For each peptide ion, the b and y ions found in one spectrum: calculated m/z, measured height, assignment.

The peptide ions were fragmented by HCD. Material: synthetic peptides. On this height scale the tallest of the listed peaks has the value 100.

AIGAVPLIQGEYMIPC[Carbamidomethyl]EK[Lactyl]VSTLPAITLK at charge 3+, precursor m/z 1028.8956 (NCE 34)
147.113 15.8 [y1]
185.128 8.0 [b2]
242.150 25.0 [b3]
260.197 11.3 [y2]
313.187 35.2 [b4]
361.245 39.7 [y3]
412.255 19.6 [b5]
474.329 12.9 [y4]
509.308 7.2 [b6]
545.366 3.0 [y5]
622.392 7.9 [b7]
642.419 100.0 [y6]
735.476 8.3 [b8]
755.503 23.3 [y7]
856.550 19.4 [y8]
863.535 5.9 [b9]
920.556 1.7 [b10]
943.582 89.4 [y9]
1042.651 44.4 [y10]
1049.599 9.5 [b11]
1212.662 12.5 [b12]
1242.767 16.1 [y11]
1343.703 9.6 [b13]
1371.809 11.3 [y12]
1456.787 6.6 [b14]

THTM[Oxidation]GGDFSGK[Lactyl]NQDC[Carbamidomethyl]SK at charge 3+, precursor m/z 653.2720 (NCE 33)
147.113 18.2 [y1]
234.145 24.1 [y2]
239.114 40.2 [b2]
272.613 2.1 [b5++]
340.162 17.4 [b3]
358.637 11.5 [b7++]
475.687 3.4 [b9++]
487.197 11.9 [b4]
504.724 14.8 [y8++]
544.218 5.1 [b5]
601.240 14.4 [b6]
716.267 100.0 [b7]
782.820 2.4 [b14++]
863.335 35.5 [b8]
950.367 10.1 [b9]
1007.389 16.2 [b10]
1008.441 22.8 [y8]
1207.505 9.3 [b11]

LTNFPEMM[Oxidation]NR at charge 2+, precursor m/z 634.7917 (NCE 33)
175.119 16.0 [y1]
215.139 9.0 [b2]
289.162 1.8 [y2]
329.182 18.3 [b3]
397.170 25.4 [y6++]
436.197 3.6 [y3]
470.704 4.1 [y7++]
476.250 4.0 [b4]
567.238 9.6 [y4]
696.280 10.5 [y5]
793.333 100.0 [y6]
940.402 14.4 [y7]
1054.444 12.8 [y8]
1155.492 3.8 [y9]

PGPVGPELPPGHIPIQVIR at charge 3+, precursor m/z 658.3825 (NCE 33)
155.081 10.9 [b2]
175.119 10.3 [y1]
252.134 5.8 [b3]
288.203 1.1 [y2]
351.203 6.7 [b4]
363.237 4.0 [y6++]
387.271 1.7 [y3]
408.224 7.2 [b5]
419.779 1.6 [y7++]
515.330 2.6 [y4]
565.346 15.0 [y10++]
568.298 16.3 [b12++]
613.872 52.7 [y11++]
624.840 1.4 [b13++]
628.414 2.9 [y5]
634.320 4.2 [b7]
670.414 1.8 [y12++]
725.467 100.0 [y6]
747.404 17.0 [b8]
783.462 5.0 [y14++]
811.972 7.6 [y15++]
838.551 12.2 [y7]
844.456 4.3 [b9]
861.507 1.5 [y16++]
910.033 1.4 [y17++]
938.544 2.2 [y18++]
975.610 2.4 [y8]
998.531 21.2 [b11]
1032.631 4.1 [y9]
1129.684 30.2 [y10]
1135.589 5.6 [b12]
1226.737 24.1 [y11]
1248.674 1.7 [b13]
1339.821 1.2 [y12]

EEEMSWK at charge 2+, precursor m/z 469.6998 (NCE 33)
147.113 100.0 [y1]
259.092 7.7 [b2]
333.192 17.5 [y2]
420.224 35.8 [y3]
551.265 11.8 [y4]
680.307 13.4 [y5]

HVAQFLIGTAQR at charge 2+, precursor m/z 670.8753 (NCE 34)
175.119 32.7 [y1]
237.135 38.7 [b2]
308.172 5.3 [b3]
374.215 1.4 [y3]
436.230 2.7 [b4]
532.284 13.4 [y5]
583.299 3.8 [b5]
645.368 12.1 [y6]
696.383 3.6 [b6]
758.452 13.8 [y7]
905.520 14.9 [y8]
1033.579 15.5 [y9]
1104.616 100.0 [y10]
1203.684 18.0 [y11]

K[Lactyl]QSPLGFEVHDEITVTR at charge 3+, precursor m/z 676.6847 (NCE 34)
175.119 33.2 [y1]
257.137 6.0 [b4++]
276.167 9.7 [y2]
329.182 54.6 [b2]
416.214 44.9 [b3]
476.283 21.8 [y4]
485.751 39.4 [y8++]
535.285 15.0 [y9++]
589.367 18.2 [y5]
599.807 4.3 [y10++]
673.341 6.5 [y11++]
683.372 2.0 [b6]
701.852 37.4 [y12++]
718.409 38.0 [y6]
758.394 19.3 [y13++]
806.920 56.7 [y14++]
833.436 71.7 [y7]
850.436 61.0 [y15++]
959.483 2.9 [b8]
970.495 100.0 [y8]
1069.564 46.9 [y9]
1198.606 34.3 [y10]
1345.675 11.5 [y11]
1402.696 43.3 [y12]
1515.780 10.6 [y13]
1612.833 3.0 [y14]

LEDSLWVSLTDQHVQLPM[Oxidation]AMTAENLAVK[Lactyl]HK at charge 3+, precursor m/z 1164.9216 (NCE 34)
147.113 81.1 [y1]
243.134 56.8 [b2]
284.172 38.7 [y2]
358.161 35.8 [b3]
445.193 40.1 [b4]
484.288 62.5 [y3]
935.482 35.4 [y16++]
1090.538 69.8 [b19++]
1144.589 45.2 [b10]
1306.622 100.0 [b23++]
1628.813 62.8 [y14]

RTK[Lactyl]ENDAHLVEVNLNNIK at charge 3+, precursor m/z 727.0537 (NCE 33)
147.113 48.2 [y1]
260.197 9.2 [y2]
358.208 3.6 [y6++]
374.240 7.6 [y3]
408.696 8.6 [b6++]
458.272 13.8 [b3]
488.283 4.6 [y4]
512.744 100.0 [b8++]
569.286 30.9 [b9++]
587.315 5.9 [b4]
601.367 8.1 [y5]
618.820 18.8 [b10++]
646.870 5.7 [y11++]
683.341 37.5 [b11++]
715.410 14.3 [y6]
732.876 15.2 [b12++]
789.897 29.6 [b13++]
814.478 14.2 [y7]
816.385 62.9 [b6]
846.439 13.5 [b14++]
887.422 81.0 [b7]
903.461 12.2 [b15++]
943.521 27.7 [y8]
960.482 7.1 [b16++]
1024.481 14.2 [b8]
1042.589 32.5 [y9]
1137.565 4.6 [b9]
1155.673 15.0 [y10]
1236.633 8.0 [b10]